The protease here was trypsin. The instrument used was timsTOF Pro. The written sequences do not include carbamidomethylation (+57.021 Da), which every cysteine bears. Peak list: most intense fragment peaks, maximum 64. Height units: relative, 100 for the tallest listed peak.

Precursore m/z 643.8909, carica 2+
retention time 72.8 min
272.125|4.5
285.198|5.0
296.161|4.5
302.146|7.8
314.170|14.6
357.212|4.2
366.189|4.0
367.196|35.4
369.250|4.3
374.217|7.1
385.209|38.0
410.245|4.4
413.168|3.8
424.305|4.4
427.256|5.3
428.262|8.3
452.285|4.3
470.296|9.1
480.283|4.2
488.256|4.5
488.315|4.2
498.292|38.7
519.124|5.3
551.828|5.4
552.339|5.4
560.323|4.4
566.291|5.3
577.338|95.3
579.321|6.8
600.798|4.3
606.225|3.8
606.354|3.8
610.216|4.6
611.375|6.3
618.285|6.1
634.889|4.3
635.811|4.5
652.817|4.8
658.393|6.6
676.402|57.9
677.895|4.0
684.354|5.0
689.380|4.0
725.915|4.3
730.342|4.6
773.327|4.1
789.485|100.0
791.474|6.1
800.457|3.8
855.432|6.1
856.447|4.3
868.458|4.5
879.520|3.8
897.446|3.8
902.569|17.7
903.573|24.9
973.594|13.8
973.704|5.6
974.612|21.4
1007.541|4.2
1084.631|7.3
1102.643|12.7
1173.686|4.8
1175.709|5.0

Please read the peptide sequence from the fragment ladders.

Precursor record: m/z 643.8909 | charge 2+ | neutral mass 1285.767 Da.

y series, reading in from the C-terminus, initial value water plus a proton (19.018):
y? 367.196: +348.178 = a stretch of undetermined residues
y? 480.283: +113.087 = L/I
y? 577.338: +97.055 = P
y? 676.402: +99.064 = V
y? 789.485: +113.083 = L/I
y? 902.569: +113.084 = L/I
y? 1102.643: +200.074 = a gap (could be A + E, in either order)
y? 1173.686: +71.043 = A
What is left from the last y ion to MH+: 113.09 = L/I

The b-ion series, read from the N-terminus, with a start of 1.007 (one proton):
b? 314.170: +313.163 = a stretch of undetermined residues
b? 385.209: +71.039 = A
b? 498.292: +113.083 = L/I
b? 611.375: +113.083 = L/I

Across the two ladders, b 314.170 to the complement of y 1102.643: 129.03 = E

Sequence with mass gaps: LAEALLVPL(348.178 Da). Read L as L or I.

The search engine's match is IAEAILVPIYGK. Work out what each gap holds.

348.178 Da is YGK, whose residues add up to 348.180.
Whole peptide: calculated 1285.765 Da, measured 1285.767.

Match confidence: high
Ion assignments: 367.196 -> y3 +YGK | 480.283 -> y4 +I | 577.338 -> y5 +P | 676.402 -> y6 +V | 789.485 -> y7 +L | 902.569 -> y8 +I | 1102.643 -> y10 +EA | 551.828 -> y10(2+) | 1173.686 -> y11 +A | 314.170 -> b3 +IAE | 385.209 -> b4 +A | 498.292 -> b5 +I | 611.375 -> b6 +L | 1084.631 -> y10-H2O | 296.161 -> b3-H2O | 357.212 -> a4 | 470.296 -> a5 | 634.889 -> precursor-H2O(2+) | 272.125 -> internal AEA | 427.256 -> internal EAIL